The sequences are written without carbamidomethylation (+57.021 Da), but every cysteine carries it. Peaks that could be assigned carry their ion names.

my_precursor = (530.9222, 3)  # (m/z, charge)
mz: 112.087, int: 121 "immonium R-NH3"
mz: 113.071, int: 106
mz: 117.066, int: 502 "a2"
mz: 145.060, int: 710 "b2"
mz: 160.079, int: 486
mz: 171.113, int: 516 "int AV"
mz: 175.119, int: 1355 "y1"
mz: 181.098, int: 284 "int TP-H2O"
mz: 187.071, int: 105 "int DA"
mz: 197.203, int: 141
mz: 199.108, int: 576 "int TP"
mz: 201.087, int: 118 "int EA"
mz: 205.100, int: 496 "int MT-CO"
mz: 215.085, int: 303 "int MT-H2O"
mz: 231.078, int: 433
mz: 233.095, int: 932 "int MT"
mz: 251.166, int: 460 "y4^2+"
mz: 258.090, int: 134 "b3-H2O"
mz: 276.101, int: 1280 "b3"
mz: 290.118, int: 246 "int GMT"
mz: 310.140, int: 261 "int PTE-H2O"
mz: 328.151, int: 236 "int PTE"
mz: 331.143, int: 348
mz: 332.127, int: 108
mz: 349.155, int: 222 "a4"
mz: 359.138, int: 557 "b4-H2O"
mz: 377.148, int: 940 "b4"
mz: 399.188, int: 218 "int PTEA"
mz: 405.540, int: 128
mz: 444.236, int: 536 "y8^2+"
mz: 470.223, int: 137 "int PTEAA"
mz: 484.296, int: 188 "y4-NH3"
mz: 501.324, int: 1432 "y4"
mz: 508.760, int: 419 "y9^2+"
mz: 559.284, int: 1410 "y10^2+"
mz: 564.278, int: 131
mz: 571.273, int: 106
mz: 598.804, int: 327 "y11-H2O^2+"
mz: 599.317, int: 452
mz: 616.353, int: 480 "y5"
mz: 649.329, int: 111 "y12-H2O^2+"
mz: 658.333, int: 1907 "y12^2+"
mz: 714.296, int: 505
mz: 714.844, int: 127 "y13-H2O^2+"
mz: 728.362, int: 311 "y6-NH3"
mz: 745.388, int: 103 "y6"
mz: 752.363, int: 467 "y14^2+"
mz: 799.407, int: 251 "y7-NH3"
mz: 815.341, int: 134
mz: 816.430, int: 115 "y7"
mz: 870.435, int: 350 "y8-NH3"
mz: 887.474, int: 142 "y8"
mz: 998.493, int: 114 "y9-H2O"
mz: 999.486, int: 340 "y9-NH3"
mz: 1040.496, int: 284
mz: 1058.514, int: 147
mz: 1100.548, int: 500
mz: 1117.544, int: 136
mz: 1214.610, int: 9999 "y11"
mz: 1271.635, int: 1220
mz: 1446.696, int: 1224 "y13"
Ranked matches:
1. SGMTPTEAAEDAVRR, near certain
Mass error: -1.3 ppm; Explained intensity: 85%; Backbone bonds with an ion: 12 of 14; Protein: Uncharacterized protein (SMACR_06038, A0A8S8ZFW5); Organism: Sordaria macrospora; Stretches of unproven order: A12-R14

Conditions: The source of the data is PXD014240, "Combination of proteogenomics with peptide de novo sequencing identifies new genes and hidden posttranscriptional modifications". The material is from Sordaria macrospora. Recorded for this sample: strain: R19027 (wild type); genotype: wild type; genome: PRJNA391581; material: mycelium; time: 7 days; medium: BMM liquid medium; method: trypsin digestion, pH 8. The proteins were cleaved with trypsin.